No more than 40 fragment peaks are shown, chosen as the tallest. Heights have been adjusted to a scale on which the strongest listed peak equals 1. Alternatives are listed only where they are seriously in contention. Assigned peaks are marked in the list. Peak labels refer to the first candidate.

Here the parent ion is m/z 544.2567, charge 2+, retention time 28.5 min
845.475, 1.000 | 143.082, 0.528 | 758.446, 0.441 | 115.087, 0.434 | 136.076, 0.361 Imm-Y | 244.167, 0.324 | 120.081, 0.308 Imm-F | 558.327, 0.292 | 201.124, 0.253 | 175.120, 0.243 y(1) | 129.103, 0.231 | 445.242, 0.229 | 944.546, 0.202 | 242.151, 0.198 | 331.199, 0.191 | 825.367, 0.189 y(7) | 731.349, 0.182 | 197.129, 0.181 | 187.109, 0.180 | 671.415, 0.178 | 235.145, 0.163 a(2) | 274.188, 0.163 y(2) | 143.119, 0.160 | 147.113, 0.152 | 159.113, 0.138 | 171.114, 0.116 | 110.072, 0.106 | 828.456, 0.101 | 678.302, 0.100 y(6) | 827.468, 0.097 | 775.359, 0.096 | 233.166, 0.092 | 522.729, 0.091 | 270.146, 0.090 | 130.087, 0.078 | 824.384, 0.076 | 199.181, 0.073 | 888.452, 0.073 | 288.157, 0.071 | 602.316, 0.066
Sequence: VYFSSDDVR
Match confidence: 99%
Formula: C48H70N12O17 | Calculated mass: 1086.4982 Da | Mass error: +0.6 ppm | Share of listed intensity explained: 19% | Observed mass: 1086.499 Da | Residues the ladder does not order: V1-Y2, S4-D7
Likely interfering peptide: AAVSSLINSPK (2+, m/z 543.81): 143.08 is b(2); 147.11 is y(1); 242.15 is b(3); 244.17 is y(2); 331.20 is y(3); 445.24 is y(4); 558.33 is y(5); 758.45 is y(7); 845.48 is y(8); 944.55 is y(9)

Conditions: Proteins were proteolysed with trypsin. These are HCD spectra.